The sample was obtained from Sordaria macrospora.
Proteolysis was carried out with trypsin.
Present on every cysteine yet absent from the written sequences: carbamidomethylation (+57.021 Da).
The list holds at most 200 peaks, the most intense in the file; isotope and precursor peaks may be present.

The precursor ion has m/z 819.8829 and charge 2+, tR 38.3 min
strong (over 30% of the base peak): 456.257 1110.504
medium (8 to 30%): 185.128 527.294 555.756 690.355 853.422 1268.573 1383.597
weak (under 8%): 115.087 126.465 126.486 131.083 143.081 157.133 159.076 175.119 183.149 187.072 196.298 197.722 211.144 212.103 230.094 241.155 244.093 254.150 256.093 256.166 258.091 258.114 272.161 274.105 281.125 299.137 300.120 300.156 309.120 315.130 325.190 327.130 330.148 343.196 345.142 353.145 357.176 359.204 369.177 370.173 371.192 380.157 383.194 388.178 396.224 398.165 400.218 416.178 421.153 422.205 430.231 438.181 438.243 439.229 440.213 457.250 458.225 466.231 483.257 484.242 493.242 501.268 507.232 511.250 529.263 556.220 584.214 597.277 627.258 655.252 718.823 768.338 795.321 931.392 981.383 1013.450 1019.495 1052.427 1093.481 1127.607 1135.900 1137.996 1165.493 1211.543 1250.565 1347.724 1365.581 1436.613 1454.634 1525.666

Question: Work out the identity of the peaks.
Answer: 175.119 = y1 +R, 359.204 = y3 +PS, 456.257 = y4 +P, 527.294 = y5 +A, 690.355 = y6 +Y, 853.422 = y7 +Y, 1013.450 = y8 +C, 507.232 = y8^2+, 1110.504 = y9 +P, 555.756 = y9^2+, 1211.543 = y10 +T, 1268.573 = y11 +G, 1383.597 = y12 +D, 1454.634 = y13 +A, 1525.666 = y14 +A, 185.128 = b2 +IA, 256.166 = b3 +A, 371.192 = b4 +D, 529.263 = b6 +GT, 438.243 = y4-18, 439.229 = y4-17, 1093.481 = y9-17, 597.277 = y10-18^2+, 1250.565 = y11-18, 1365.581 = y12-18, 718.823 = y13-18^2+, 511.250 = b6-18, 768.338 = b8-18, 931.392 = b9-18, 1165.493 = b11-18, 157.133 = a2, 343.196 = a4, 501.268 = a6, 115.087 = AA-28 internal, 131.083 = GT-28 internal, 143.081 = AA internal, 159.076 = GT internal, 187.072 = AD internal, 230.094 = PC-28 internal, 244.093 = ADG internal, 256.093 = DGT-18 internal, 258.091 = PC internal, 274.105 = DGT internal, 315.130 = AADG internal, 345.142 = ADGT internal, 421.153 = PCY internal, 584.214 = PCYY internal, 655.252 = PCYYA internal

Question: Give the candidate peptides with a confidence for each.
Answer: IAADGTPCYYAPPSR, probability 99%

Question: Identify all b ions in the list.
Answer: b2, b3, b4 and b6.